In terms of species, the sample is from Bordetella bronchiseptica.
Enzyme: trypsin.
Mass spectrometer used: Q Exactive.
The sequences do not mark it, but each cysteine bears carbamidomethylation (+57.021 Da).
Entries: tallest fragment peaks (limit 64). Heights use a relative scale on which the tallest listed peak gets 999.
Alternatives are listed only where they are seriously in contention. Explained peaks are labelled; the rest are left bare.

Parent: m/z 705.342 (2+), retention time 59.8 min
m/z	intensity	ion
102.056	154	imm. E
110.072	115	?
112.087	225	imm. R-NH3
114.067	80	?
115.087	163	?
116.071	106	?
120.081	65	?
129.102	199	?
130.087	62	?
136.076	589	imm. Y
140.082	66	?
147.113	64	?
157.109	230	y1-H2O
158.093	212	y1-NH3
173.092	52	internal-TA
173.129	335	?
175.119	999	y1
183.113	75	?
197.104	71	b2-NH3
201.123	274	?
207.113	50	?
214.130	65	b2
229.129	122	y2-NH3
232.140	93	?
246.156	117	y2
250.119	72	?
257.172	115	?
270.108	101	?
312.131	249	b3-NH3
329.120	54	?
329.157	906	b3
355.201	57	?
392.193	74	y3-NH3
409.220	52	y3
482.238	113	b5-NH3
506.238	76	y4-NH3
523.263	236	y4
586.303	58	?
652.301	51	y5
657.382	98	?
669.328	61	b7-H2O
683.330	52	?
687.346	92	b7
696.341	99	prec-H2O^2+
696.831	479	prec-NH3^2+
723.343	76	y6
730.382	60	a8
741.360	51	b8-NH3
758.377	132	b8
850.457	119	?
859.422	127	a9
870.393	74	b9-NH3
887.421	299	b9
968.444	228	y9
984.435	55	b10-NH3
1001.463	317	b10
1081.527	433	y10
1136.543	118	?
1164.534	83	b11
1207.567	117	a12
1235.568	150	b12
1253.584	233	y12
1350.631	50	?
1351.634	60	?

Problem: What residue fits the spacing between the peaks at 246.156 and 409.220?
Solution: Spacing 163.064 -> tyrosine (Y), residue mass 163.063.

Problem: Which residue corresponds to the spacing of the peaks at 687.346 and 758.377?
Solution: Measured gap 71.031 versus residue mass 71.037: a match to alanine (A).

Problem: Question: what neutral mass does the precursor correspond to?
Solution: Neutral mass: 1408.669 Da; formula: (m/z − 1.00728) × 2.

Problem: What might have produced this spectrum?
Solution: RGDIGSTAENYAR
Reliability: high

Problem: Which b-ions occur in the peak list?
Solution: b2, b3, b7, b8, b9, b10, b11 and b12.

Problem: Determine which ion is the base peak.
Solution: Ion: y1. m/z: 175.119. Corresponds to the last residue (R), charge 1+.